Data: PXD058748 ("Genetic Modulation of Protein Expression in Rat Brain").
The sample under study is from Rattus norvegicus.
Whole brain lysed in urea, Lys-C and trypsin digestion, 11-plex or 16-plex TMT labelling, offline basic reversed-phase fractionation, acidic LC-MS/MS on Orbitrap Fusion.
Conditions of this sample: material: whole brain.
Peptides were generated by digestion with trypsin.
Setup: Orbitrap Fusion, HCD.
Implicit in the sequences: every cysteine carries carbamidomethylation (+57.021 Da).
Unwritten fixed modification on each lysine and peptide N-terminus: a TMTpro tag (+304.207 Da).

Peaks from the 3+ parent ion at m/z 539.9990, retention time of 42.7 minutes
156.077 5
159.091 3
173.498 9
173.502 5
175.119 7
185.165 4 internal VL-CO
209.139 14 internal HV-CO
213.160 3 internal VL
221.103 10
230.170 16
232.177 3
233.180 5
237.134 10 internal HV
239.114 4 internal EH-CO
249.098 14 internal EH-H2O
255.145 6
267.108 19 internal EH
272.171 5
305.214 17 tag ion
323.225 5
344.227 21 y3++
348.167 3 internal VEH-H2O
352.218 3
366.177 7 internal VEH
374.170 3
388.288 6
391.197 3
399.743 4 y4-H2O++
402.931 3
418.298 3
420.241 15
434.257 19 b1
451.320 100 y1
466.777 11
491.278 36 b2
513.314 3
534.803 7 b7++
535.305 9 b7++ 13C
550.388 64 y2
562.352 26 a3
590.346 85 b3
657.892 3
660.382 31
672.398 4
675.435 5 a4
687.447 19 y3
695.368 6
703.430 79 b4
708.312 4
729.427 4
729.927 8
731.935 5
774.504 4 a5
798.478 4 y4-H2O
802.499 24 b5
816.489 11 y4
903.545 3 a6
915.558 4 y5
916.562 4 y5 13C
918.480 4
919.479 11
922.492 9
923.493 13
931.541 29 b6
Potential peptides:
1. EGVLVEHVK [0.99]
Modifications: only the fixed ones; Formula: C61[13C]14H126N14[15N]4O20; Mass error: +0.3 ppm; Explained intensity: 74%; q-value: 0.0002